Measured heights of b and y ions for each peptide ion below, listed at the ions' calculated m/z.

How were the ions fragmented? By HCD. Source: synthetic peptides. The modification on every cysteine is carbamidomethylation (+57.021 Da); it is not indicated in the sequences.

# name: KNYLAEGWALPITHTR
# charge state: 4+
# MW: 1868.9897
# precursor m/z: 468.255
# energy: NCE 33
mz           Abundance    annotation
136.074      5            immonium Y
175.119      15           y1
207.116      2            y3++
242.142      1            y6+++
243.145      4            b2
257.640      2            y4++
276.167      4            y2
314.182      4            y5++
362.709      100          y6++
406.208      9            b3
413.226      8            y3
419.251      12           y7++
451.242      2            y12+++
454.769      6            y8++
514.273      34           y4
519.293      14           b4
543.291      14           y14+++
547.809      1            y9++
576.320      3            y10++
590.330      17           b5
627.357      11           y5
719.372      3            b6
724.410      52           y6
776.394      5            b7
837.494      4            y7
908.531      5            y8

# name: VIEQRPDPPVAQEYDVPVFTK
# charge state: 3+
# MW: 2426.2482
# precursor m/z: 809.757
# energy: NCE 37
mz           Abundance    annotation
147.113      9            y1
213.160      17           b2
248.160      15           y2
342.202      1            b3
395.229      35           y3
419.725      2            b7++
468.251      13           b8++
494.297      5            y4
516.777      7            b9++
566.311      2            b10++
591.350      86           y5
601.830      2            b11++
665.859      1            b12++
690.419      20           y6
795.414      2            y14++
805.445      13           y7
838.442      100          b7
901.454      4            y16++
935.495      20           b8
968.509      20           y8
1017.021     1            b18++
1032.547     3            b9
1097.551     12           y9
1131.616     11           b10
1202.653     13           b11
1225.610     2            y10
1296.647     4            y11

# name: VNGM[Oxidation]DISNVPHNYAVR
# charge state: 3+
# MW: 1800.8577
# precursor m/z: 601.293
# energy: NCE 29
mz           Abundance    annotation
175.119      12           y1
214.119      42           b2
271.140      15           b3
274.187      3            y2
345.224      7            y3
380.198      11           y6++
418.175      4            b4
428.725      78           y7++
478.259      11           y8++
508.288      9            y4
533.202      3            b5
535.281      13           y9++
578.797      82           y10++
622.331      16           y5
635.339      29           y11++
646.286      1            b6
692.852      45           y12++
733.319      5            b7
759.390      9            y6
766.370      10           y13++
794.880      38           y14++
847.361      4            b8
851.902      10           y15++
856.442      100          y7
955.511      6            y8
1069.554     5            y9
1156.586     12           y10
1269.670     1            y11
1384.697     1            y12

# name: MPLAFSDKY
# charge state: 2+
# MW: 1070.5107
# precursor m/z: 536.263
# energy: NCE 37
mz           Abundance    annotation
182.081      44           y1
229.101      30           b2
310.176      98           y2
342.185      100          b3
413.222      28           b4
425.203      33           y3
470.742      33           y8++
512.235      56           y4
560.290      5            b5
659.304      56           y5
730.341      94           y6
762.349      4            b7
843.425      49           y7
940.477      35           y8

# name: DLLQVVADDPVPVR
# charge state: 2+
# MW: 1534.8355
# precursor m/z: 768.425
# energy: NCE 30
mz           Abundance    annotation
229.118      71           b2
274.187      13           y2
342.202      36           b3
371.240      5            y3
470.309      66           y4
567.361      12           y5
569.329      22           b5
797.415      5            y7
868.452      9            y8
967.521      100          y9
1066.589     68           y10
1194.648     27           y11
1307.732     6            y12